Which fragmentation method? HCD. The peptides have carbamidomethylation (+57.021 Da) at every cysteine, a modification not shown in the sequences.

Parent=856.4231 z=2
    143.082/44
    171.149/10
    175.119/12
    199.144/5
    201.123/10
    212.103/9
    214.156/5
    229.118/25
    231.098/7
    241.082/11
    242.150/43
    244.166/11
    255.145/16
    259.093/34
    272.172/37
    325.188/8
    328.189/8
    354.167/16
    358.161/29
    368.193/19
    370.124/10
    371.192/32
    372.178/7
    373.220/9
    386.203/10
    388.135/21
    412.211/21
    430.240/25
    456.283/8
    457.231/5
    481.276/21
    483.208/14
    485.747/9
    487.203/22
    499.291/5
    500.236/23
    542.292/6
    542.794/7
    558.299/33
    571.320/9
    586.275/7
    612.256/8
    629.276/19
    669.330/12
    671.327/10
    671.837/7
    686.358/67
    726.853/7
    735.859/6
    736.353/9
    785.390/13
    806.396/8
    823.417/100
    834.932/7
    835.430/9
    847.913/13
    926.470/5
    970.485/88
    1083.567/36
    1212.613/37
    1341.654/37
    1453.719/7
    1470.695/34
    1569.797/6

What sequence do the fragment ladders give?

Neutral mass 1710.832 Da (precursor m/z 856.4231, 2+).

y ladder, read from the C-terminal end, beginning with water plus a proton (19.018):
y1 175.119: +156.101 = R
y2 272.172: +97.053 = P
y3 373.220: +101.048 = T
y4 430.240: +57.020 = G
y5 558.299: +128.059 = Q
y6 686.358: +128.059 = Q
y7 823.417: +137.059 = H
y8 970.485: +147.068 = F
y9 1083.567: +113.082 = L/I
y10 1212.613: +129.046 = E
y11 1341.654: +129.041 = E
y12 1470.695: +129.041 = E
From: last y ion; to: whole peptide (MH+); difference: 241.14 = a mass that would fit L/I + Q

b-ion series, N-terminus onward, starting at 1.007 (a proton):
b? 143.082: +142.075 = a gap consistent with A + A
b? 242.150: +99.068 = V
b? 371.192: +129.042 = E
b? 500.236: +129.044 = E
b? 629.276: +129.040 = E

What the steps support is [gap 142.075]VEEELFHQQGTPR; they leave the rest open. L is written for L/I.

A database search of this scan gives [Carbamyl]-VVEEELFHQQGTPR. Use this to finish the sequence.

Gap 142.075 -> [Carbamyl]-V (142.074)
Whole peptide: calculated 1710.833 Da, measured 1710.832.

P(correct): 0.99
Peak assignments: 143.082 is b1, 175.119 is y1, 201.123 is int VE-CO, 214.156 is a2, 229.118 is int VE, 231.098 is int EE-CO, 241.082 is int EE-H2O, 242.150 is b2, 255.145 is y2-NH3, 259.093 is int EE, 272.172 is y2, 354.167 is int EEL-H2O, 358.161 is int VEE, 370.124 is int EEE-H2O, 371.192 is b3, 372.178 is int EEL, 373.220 is y3, 388.135 is int EEE, 412.211 is y7++, 430.240 is y4, 485.747 is y8++, 487.203 is int VEEE, 500.236 is b4, 542.292 is y9++, 542.794 is y9++ 13C, 558.299 is y5, 629.276 is b5, 669.330 is y6-NH3, 671.327 is y11++, 686.358 is y6, 726.853 is y12-H2O++, 735.859 is y12++, 785.390 is y13++, 806.396 is y7-NH3, 823.417 is y7, 847.913 is parent-NH3++, 970.485 is y8, 1083.567 is y9, 1212.613 is y10, 1341.654 is y11, 1470.695 is y12